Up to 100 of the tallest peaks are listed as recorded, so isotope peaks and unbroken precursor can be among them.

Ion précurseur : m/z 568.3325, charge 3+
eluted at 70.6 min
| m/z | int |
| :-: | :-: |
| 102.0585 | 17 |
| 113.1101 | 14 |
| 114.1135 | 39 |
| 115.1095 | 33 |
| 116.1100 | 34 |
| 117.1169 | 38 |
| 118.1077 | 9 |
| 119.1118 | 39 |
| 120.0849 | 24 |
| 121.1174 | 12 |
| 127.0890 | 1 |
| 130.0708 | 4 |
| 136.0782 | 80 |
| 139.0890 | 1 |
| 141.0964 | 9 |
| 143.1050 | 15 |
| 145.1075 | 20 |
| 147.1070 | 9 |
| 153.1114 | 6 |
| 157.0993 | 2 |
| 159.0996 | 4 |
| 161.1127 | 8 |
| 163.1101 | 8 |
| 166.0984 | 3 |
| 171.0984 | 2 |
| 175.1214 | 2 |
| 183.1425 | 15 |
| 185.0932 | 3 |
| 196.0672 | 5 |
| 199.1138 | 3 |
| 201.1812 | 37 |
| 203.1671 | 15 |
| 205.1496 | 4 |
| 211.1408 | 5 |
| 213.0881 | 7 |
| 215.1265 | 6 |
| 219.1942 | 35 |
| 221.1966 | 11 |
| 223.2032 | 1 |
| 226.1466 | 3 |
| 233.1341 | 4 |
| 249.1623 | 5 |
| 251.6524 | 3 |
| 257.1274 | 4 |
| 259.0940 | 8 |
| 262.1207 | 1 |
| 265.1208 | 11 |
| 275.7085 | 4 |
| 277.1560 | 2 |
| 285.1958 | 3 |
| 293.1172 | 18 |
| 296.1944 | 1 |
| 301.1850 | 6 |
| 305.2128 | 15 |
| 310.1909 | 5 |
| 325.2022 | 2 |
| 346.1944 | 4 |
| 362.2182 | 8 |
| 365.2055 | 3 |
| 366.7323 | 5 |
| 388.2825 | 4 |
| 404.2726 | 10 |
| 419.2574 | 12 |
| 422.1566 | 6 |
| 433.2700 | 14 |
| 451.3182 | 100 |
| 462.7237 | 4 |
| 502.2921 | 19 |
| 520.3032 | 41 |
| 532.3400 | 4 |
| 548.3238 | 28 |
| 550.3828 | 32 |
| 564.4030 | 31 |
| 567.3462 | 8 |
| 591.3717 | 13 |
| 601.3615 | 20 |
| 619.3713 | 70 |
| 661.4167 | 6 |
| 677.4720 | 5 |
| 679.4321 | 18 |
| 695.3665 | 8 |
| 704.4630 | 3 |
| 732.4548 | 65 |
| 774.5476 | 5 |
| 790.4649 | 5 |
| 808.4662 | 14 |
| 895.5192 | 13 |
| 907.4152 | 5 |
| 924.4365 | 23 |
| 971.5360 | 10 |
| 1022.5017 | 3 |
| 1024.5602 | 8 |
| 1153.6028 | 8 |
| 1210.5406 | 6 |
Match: (itraq8)-GASVIYEEVK(itraq8)
Est. probability: 0.99
Calculated mass: 1701.9763 Da; Error: -0.3 ppm; Bonds covered: 8 of 9; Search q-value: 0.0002; Order not fixed by the main ion series: G1-A2
Fragment ions: y1 +K(itraq8) (451.3182) | y2 +V (550.3828) | y3 +E (679.4321) | y4 +E (808.4662) | y5 +Y (971.5360) | b2 +(itraq8)-GA (433.2700) | b3 +S (520.3032) | b4 +V (619.3713) | b5 +I (732.4548) | b6 +Y (895.5192) | b7 +E (1024.5602) | b8 +E (1153.6028) | y3-H2O (661.4167) | y4-H2O (790.4649) | b3-H2O (502.2921) | b4-H2O (601.3615) | a4 (591.3717) | a5 (704.4630) | int(EE) (259.0940) | int(IY) (277.1560) | int(YEE) (422.1566) | whole tag (305.2128) | reporter ion (113.1101) | reporter ion (114.1135) | reporter ion (115.1095) | reporter ion (116.1100) | reporter ion (117.1169) | reporter ion (118.1077) | reporter ion (119.1118) | reporter ion (121.1174)

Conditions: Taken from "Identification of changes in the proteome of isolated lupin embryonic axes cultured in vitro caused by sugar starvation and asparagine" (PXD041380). Species listed for the study: Lupinus albus and Lupinus mutabilis. Digestion enzyme: trypsin. The peptides were measured on Q Exactive.